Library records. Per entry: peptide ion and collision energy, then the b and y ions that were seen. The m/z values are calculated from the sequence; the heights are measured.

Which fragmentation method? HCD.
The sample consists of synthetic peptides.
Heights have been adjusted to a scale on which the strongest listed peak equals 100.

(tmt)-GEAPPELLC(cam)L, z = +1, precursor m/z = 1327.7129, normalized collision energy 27
1196.618 : 18 "b9"; 1036.588 : 42 "b8"
923.504 : 34 "b7"; 912.486 : 9 "y8"
841.449 : 100 "y7"; 810.419 : 25 "b6"
744.396 : 2 "y6"; 584.324 : 16 "b4"
487.271 : 44 "b3"; 416.234 : 14 "b2"
287.192 : 2 "b1"

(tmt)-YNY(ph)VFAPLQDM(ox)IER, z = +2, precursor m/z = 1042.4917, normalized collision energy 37
1520.702 : 11 "b10"; 1405.675 : 5 "b9"
1277.617 : 8 "b8"; 1235.609 : 4 "y10"
1164.533 : 3 "b7"; 1088.541 : 3 "y9"
1067.480 : 100 "b6"; 1017.503 : 12 "y8"
996.443 : 73 "b5"; 849.375 : 59 "b4"
807.367 : 3 "y6"; 750.306 : 62 "b3"
564.281 : 18 "y4"; 507.276 : 66 "b2"
417.246 : 19 "y3"; 393.234 : 81 "b1"
304.162 : 18 "y2"; 175.119 : 95 "y1"

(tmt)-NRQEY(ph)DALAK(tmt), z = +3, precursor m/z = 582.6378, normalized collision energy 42
1299.593 : 5 "b8"; 1115.472 : 13 "b6"
685.819 : 4 "b9^2"; 650.300 : 10 "b8^2"
631.434 : 36 "y4"; 593.758 : 33 "b7^2"
560.397 : 31 "y3"; 558.240 : 93 "b6^2"
500.726 : 16 "b5^2"; 500.314 : 11 "b2"
447.313 : 100 "y2"; 379.211 : 29 "b4^2"
376.276 : 74 "y1"; 344.213 : 10 "b1"
314.690 : 6 "b3^2"; 250.661 : 15 "b2^2"

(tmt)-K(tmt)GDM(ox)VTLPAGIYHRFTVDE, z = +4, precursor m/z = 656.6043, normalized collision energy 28
1066.495 : 29 "y8"; 903.432 : 29 "y7"
826.119 : 14 "b18^3"; 787.777 : 29 "b17^3"
779.457 : 43 "b11^2"; 754.754 : 29 "b16^3"
722.915 : 100 "b10^2"; 702.849 : 14 "y12^2"
694.405 : 14 "b9^2"; 610.360 : 100 "b7^2"
553.818 : 29 "b6^2"; 533.751 : 29 "y8^2"
452.220 : 14 "y7^2"; 380.242 : 43 "b3^2"
263.087 : 43 "y2"; 148.060 : 57 "y1"

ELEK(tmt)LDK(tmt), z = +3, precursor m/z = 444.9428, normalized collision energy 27
729.434 : 2 "b4"; 604.387 : 41 "y3"
602.389 : 3 "y6^2"; 545.847 : 69 "y5^2"
491.303 : 100 "y2"; 481.326 : 58 "y4^2"
479.276 : 3 "b6^2"; 376.276 : 66 "y1"
372.177 : 1 "b3"; 302.697 : 4 "y3^2"
246.155 : 3 "y2^2"; 243.134 : 12 "b2"

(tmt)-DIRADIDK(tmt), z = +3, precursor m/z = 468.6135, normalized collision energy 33
790.451 : 4 "y5"; 719.414 : 4 "y4"
614.382 : 2 "b3"; 604.387 : 29 "y3"
530.322 : 100 "y7^2"; 514.782 : 23 "b7^2"
491.303 : 28 "y2"; 473.780 : 1 "y6^2"
458.281 : 5 "b2"; 457.269 : 4 "b6^2"
400.727 : 69 "b5^2"; 376.276 : 27 "y1"
345.197 : 58 "b1"; 343.213 : 2 "b4^2"
307.695 : 7 "b3^2"

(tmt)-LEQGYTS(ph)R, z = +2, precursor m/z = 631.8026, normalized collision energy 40
921.488 : 5 "b6"; 820.440 : 51 "b5"
657.377 : 100 "b4"; 600.355 : 37 "b3"
472.297 : 68 "b2"; 343.254 : 52 "b1"
175.119 : 32 "y1"

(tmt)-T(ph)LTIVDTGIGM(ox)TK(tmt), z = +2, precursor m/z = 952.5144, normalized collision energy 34
1493.845 : 3 "y12"; 1380.761 : 4 "y11"
1279.713 : 3 "y10"; 1223.649 : 2 "b9"
1166.629 : 6 "y9"; 1067.560 : 8 "y8"
952.534 : 100 "y7"; 851.486 : 6 "y6"
837.468 : 6 "b5"; 794.464 : 2 "y5"
738.400 : 3 "b4"; 681.380 : 10 "y4"
625.316 : 2 "b3"; 624.359 : 3 "y3"
524.268 : 4 "b2"; 477.323 : 12 "y2"
411.184 : 23 "b1"; 376.276 : 31 "y1"

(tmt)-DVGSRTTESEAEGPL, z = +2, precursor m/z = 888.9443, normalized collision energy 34
1548.734 : 10 "b13"; 1491.712 : 8 "b12"
1432.691 : 9 "y14"; 1362.670 : 4 "b11"
1333.623 : 5 "y13"; 1291.633 : 10 "b10"
1276.602 : 2 "y12"; 1162.590 : 1 "b9"
1075.558 : 4 "b8"; 845.468 : 1 "b6"
823.397 : 10 "b14^2"; 774.871 : 37 "b13^2"
746.360 : 53 "b12^2"; 744.420 : 3 "b5"
681.839 : 24 "b11^2"; 646.320 : 41 "b10^2"
588.319 : 4 "b4"; 581.799 : 6 "b9^2"
538.283 : 13 "b8^2"; 501.287 : 4 "b3"
486.256 : 2 "y5"; 473.761 : 2 "b7^2"
444.266 : 10 "b2"; 415.219 : 3 "y4"
345.197 : 47 "b1"; 286.176 : 32 "y3"
229.155 : 100 "y2"

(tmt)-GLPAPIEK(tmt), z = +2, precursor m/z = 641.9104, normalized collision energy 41
996.629 : 2 "y7"; 907.545 : 3 "b7"
883.545 : 30 "y6"; 786.492 : 12 "y5"
778.502 : 4 "b6"; 715.455 : 64 "y4"
665.418 : 2 "b5"; 618.402 : 9 "y3"
568.366 : 26 "b4"; 505.318 : 36 "y2"
497.328 : 10 "b3"; 400.276 : 65 "b2"
376.276 : 38 "y1"; 358.231 : 5 "y4^2"
287.192 : 100 "b1"

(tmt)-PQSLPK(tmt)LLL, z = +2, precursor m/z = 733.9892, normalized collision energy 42
1012.697 : 9 "y7"; 925.665 : 9 "y6"
812.581 : 100 "y5"; 752.450 : 5 "b5"
715.528 : 6 "y4"; 668.442 : 15 "b8^2"
655.398 : 70 "b4"; 611.900 : 38 "b7^2"
555.358 : 45 "b6^2"; 542.314 : 82 "b3"
455.282 : 28 "b2"

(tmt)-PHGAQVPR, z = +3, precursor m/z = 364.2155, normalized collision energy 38
627.357 : 20 "y6"; 592.340 : 11 "b4"
521.303 : 14 "b3"; 499.299 : 17 "y4"
464.282 : 16 "b2"; 371.240 : 29 "y3"
272.172 : 37 "y2"; 261.155 : 37 "b3^2"
232.645 : 100 "b2^2"; 175.119 : 55 "y1"